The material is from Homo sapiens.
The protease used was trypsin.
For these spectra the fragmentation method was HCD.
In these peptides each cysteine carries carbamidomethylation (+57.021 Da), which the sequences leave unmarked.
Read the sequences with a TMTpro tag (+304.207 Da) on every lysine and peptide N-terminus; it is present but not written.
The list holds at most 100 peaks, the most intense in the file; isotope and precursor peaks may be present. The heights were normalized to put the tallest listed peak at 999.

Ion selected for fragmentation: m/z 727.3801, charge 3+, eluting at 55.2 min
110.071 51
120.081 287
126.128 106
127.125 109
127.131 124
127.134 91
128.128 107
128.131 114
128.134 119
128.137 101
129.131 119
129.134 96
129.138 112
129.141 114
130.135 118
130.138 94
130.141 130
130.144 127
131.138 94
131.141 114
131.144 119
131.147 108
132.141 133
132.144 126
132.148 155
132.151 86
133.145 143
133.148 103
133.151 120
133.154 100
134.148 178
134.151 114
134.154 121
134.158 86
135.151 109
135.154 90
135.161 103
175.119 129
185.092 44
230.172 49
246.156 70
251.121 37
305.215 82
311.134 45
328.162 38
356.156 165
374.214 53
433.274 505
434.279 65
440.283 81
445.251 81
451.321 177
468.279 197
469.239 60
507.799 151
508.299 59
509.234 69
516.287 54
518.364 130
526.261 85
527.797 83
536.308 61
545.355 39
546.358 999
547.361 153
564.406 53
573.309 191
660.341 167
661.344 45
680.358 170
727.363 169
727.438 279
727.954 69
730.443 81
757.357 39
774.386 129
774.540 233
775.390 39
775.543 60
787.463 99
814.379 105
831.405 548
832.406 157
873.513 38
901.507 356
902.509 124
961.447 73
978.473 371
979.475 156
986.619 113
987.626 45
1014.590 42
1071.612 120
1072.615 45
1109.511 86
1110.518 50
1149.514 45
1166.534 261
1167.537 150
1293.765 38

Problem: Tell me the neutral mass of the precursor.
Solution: The m/z less the proton mass (1.00728), all multiplied by 3, is 2179.118 Da.

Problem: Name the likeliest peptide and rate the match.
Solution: QIPSGNLGMFGNSGAAQAR 99%

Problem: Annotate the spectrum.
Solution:
F immonium: 120.081
reporter: 126.128
reporter: 127.125
reporter: 127.131
reporter: 127.134
reporter: 128.128
reporter: 128.131
reporter: 128.134
reporter: 128.137
reporter: 129.131
reporter: 129.134
reporter: 129.138
reporter: 129.141
reporter: 130.135
reporter: 130.138
reporter: 130.141
reporter: 130.144
reporter: 131.138
reporter: 131.141
reporter: 131.144
reporter: 131.147
reporter: 132.141
reporter: 132.144
reporter: 132.148
reporter: 132.151
reporter: 133.145
reporter: 133.148
reporter: 133.151
reporter: 133.154
reporter: 134.148
reporter: 134.151
reporter: 134.154
reporter: 134.158
reporter: 135.151
reporter: 135.154
reporter: 135.161
y1: 175.119
internal PS: 185.092
y2: 246.156
intact tag: 305.215
internal GAAQ: 328.162
internal PSGN: 356.156
y3: 374.214
b1: 433.274
b1 isotope: 434.279
y4: 445.251
internal PSGNL: 469.239
y5: 516.287
a2: 518.364
internal PSGNLG: 526.261
b2: 546.358
b2 isotope: 547.361
y6: 573.309
y7: 660.341
y7 isotope: 661.344
b4: 730.443
y8-NH3: 757.357
y8: 774.386
y8 isotope: 775.390
b5: 787.463
y9-NH3: 814.379
y9: 831.405
y9 isotope: 832.406
a6: 873.513
b6: 901.507
b6 isotope: 902.509
y10-NH3: 961.447
y10: 978.473
y10 isotope: 979.475
b7: 1014.590
b8: 1071.612
b8 isotope: 1072.615
y11: 1109.511
y11 isotope: 1110.518
y12-NH3: 1149.514
y12: 1166.534
y12 isotope: 1167.537